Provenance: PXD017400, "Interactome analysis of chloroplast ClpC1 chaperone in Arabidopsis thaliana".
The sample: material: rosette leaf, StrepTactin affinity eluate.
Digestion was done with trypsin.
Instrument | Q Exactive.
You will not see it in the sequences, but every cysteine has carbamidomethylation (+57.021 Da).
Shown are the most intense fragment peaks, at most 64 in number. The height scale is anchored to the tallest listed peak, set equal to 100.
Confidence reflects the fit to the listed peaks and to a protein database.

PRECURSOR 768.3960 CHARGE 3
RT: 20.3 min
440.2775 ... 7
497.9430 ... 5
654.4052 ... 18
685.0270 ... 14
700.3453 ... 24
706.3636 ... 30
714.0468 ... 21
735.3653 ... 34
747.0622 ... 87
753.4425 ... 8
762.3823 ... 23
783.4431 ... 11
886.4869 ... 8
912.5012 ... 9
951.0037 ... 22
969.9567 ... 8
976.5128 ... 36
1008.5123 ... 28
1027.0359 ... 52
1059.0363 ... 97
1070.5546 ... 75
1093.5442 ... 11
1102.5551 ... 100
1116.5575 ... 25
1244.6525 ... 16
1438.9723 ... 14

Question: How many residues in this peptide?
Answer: Residues: 19.

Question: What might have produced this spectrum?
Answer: VSTDESDRLLKM(ox)EETLHKR (prob. 0.99)

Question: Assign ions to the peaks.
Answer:
* 440.2775 = y3
* 654.4052 = y5
* 783.4431 = y6
* 912.5012 = y7
* 886.4869 = y14 2+
* 951.0037 = y15 2+
* 1008.5123 = y16 2+
* 1059.0363 = y17 2+
* 706.3636 = y17 3+
* 1102.5551 = y18 2+
* 1116.5575 = b10
* 1244.6525 = b11
* 976.5128 = y16-CH4SO 2+
* 1027.0359 = y17-CH4SO 2+
* 1070.5546 = y18-CH4SO 2+
* 1093.5442 = y18-H2O 2+
* 747.0622 = precursor-CH4SO 3+
* 762.3823 = precursor-H2O 3+